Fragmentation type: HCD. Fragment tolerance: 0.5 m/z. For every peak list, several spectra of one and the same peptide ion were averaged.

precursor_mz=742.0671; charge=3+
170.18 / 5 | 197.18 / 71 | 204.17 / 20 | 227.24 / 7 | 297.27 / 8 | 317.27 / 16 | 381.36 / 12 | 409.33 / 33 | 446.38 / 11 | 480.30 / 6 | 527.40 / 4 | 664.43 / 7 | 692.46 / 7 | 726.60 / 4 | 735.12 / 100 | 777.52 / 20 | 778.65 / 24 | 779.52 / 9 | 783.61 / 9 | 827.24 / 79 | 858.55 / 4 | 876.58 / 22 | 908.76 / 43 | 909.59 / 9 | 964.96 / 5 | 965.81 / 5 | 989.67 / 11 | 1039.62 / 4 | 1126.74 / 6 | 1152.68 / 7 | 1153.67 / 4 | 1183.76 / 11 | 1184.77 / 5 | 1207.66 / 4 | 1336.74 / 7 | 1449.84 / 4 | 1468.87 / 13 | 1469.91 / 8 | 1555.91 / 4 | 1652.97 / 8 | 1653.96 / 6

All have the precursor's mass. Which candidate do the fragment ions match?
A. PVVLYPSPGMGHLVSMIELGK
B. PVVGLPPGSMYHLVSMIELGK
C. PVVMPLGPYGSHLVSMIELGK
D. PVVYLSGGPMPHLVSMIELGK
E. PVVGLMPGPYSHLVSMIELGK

Candidate A. Matched b and y ions stand at 19 for A, 10 for B, 10 for C, 14 for D and 10 for E.

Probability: 99%
Marked peaks:
204.17 → y2
317.27 → y3
446.38 → y4
777.52 → y7
876.58 → y8
989.67 → y9
1126.74 → y10
1183.76 → y11
1468.87 → y14
735.12 → y14^2+
1555.91 → y15
778.65 → y15^2+
1652.97 → y16
827.24 → y16^2+
908.76 → y17^2+
964.96 → y18^2+
197.18 → b2
409.33 → b4
1039.62 → b20^2+
858.55 → y8-H2O
381.36 → a4
1184.77 → y11 isotope
1469.91 → y14 isotope
1653.96 → y16 isotope